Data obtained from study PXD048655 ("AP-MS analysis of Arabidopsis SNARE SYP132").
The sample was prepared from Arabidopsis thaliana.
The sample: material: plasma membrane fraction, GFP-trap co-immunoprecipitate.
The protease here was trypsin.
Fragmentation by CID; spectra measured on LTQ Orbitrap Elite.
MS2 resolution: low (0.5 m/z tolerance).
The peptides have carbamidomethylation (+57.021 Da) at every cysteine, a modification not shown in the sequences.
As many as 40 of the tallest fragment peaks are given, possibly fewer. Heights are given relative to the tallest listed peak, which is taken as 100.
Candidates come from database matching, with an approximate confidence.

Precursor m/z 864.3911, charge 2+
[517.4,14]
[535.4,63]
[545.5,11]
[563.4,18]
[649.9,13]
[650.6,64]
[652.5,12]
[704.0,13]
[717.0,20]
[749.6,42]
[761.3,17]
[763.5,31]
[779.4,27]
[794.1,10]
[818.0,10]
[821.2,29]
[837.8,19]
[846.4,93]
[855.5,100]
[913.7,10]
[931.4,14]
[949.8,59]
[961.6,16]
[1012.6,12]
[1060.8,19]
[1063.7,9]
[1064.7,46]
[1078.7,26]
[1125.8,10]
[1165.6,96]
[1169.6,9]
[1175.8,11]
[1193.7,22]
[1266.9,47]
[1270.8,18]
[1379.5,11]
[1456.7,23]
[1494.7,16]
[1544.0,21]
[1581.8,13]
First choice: SPSW(kyn)TTDSLVDWDSK
How sure: 90%
Competing matches: nothing close
PTMs: oxidation to kynurenine on W4; Theoretical neutral mass: 1726.7686 Da; Precursor error: -0.6 ppm; Explained intensity: 71%; Precursor neutral mass: 1726.768 Da; Order taken from the database: S8-L9
Ions assigned:
y4 535.4
y5 650.6
y6 749.6
y8 949.8
y9 1064.7
y10 1165.6
y11 1266.9
y12 1456.7
y13 1544.0
y14^2 821.2
b5 563.4
b7 779.4
b10 1078.7
b11 1193.7
b12 1379.5
b13 1494.7
b14 1581.8
y4-18 517.4
b5-18 545.5
b9-18 961.6
b10-18 1060.8
b11-18 1175.8
precursor-18^2 855.5